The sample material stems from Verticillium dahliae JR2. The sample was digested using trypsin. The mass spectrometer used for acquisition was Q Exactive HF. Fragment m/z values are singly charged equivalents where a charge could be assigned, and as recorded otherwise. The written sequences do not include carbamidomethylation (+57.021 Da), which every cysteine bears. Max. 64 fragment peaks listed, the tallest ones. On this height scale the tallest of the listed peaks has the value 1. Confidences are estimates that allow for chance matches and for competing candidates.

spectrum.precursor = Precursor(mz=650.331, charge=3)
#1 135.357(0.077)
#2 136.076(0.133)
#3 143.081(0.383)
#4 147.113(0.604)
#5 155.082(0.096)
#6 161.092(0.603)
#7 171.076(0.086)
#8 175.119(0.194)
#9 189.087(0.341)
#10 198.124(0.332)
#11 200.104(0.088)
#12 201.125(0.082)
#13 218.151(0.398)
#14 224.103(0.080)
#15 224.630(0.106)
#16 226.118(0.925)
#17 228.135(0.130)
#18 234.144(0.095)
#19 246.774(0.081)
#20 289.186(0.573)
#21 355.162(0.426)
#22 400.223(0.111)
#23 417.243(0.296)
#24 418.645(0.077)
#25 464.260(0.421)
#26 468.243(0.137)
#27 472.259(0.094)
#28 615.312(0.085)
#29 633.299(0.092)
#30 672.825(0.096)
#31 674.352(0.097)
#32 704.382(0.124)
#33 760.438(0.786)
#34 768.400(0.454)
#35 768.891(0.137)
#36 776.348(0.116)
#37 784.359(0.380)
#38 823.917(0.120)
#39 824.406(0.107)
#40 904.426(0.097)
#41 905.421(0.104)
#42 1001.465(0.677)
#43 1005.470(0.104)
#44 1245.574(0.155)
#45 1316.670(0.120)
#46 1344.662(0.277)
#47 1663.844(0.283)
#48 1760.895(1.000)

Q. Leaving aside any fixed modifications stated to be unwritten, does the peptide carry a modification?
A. Negative.

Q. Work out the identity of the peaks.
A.
mz,ion
147.113,y1 +K
218.151,y2 +A
289.186,y3 +A
417.243,y4 +Q
760.438,y7 +PFV
768.400,y13²⁺
1663.844,y14 +Q
1760.895,y15 +P
189.087,b2 +ST
201.125,y2-NH3
400.223,y4-NH3
823.917,y14-NH3²⁺
171.076,b2-H2O
161.092,a2
143.081,internal-AA
198.124,internal-PQ-CO
200.104,internal-QA
226.118,internal-PQ
228.135,internal-VQ
355.162,internal-PQE
468.243,internal-PQEL
472.259,internal-PFVQ
615.312,internal-PQELF

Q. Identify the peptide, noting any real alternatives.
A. STPQELFDRDPFVQAAK
Reliability: firm

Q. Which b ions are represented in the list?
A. b2.

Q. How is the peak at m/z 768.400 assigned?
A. For m/z 768.400, the assignment is y13²⁺: the last 13 residues (ELFDRDPFVQAAK), charge 2+.

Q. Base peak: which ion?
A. m/z 1760.895 is labelled y15, which refers to the last 15 residues (PQELFDRDPFVQAAK), charge 1+.